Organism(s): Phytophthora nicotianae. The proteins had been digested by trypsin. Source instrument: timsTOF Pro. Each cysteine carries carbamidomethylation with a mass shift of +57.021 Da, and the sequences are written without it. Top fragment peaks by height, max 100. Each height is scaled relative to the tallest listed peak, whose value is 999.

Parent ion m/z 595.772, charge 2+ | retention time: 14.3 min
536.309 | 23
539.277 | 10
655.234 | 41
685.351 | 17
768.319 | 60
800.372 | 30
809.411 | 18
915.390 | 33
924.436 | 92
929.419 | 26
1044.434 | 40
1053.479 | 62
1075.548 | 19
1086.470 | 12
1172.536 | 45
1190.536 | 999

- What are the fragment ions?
  536.309 y4 | 809.411 y7 | 924.436 y8 | 1053.479 y9 | 655.234 b6 | 768.319 b7 | 915.390 b8 | 1044.434 b9 | 1190.536 p

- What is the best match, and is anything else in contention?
  HEDASDLFEK (very strong, 99%)